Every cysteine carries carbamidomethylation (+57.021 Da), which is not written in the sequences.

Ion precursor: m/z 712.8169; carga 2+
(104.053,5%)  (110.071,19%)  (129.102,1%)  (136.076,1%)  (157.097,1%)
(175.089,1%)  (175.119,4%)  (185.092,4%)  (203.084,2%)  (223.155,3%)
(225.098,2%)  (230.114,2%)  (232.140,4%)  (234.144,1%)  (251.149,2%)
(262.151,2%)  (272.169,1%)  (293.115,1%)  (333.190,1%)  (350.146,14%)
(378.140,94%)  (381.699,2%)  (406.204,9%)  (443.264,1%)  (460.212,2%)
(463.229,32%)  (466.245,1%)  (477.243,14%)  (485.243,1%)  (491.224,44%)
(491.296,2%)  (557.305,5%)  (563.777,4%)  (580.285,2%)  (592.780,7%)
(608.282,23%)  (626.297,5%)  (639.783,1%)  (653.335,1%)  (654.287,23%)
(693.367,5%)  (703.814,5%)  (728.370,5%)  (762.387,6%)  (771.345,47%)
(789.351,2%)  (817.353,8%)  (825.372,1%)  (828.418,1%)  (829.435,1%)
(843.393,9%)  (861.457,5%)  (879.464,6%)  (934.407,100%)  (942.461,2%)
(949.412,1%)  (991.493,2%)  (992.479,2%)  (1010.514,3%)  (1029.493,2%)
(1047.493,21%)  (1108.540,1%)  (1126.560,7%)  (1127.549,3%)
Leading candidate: [Gln->pyro-Glu]-QEHIYYMAGSSR
Confidence in the match: confident
PTMs: cyclisation to pyroglutamate on the N-terminus | Molecular formula: C62H89N17O20S | Calculated monoisotopic mass: 1423.6190 Da | Precursor mass error: +0.1 ppm | Bond coverage: 9 of 11 | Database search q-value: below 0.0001 | Species: Nezara viridula | Observed mass: 1423.619 Da | Stretches of unproven order: Q1-E2, G9-S10
Peak assignments: 175.119 -> y1; 262.151 -> y2; 406.204 -> y4; 477.243 -> y5; 608.282 -> y6; 771.345 -> y7; 934.407 -> y8; 1047.493 -> y9; 592.780 -> y10^2; 378.140 -> b3; 491.224 -> b4; 654.287 -> b5; 817.353 -> b6; 460.212 -> y5-NH3; 350.146 -> a3; 463.229 -> a4; 626.297 -> a5; 789.351 -> a6; 703.814 -> p-H2O^2; 175.089 -> int(MA-CO); 203.084 -> int(MA); 223.155 -> int(HI-CO); 251.149 -> int(HI); 104.053 -> immonium M; 110.071 -> immonium H; 136.076 -> immonium Y

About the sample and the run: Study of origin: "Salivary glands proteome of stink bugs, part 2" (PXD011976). Biological source: Nezara viridula. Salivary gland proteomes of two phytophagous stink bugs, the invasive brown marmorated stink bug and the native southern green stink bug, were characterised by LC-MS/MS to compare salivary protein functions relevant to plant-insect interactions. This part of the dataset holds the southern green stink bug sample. Experimental condition: material: salivary glands; sex and stage: mature female; extract: soluble protein extract, trypsin digest. The peptides come from proteins digested with trypsin. Spectra from Q Exactive Plus.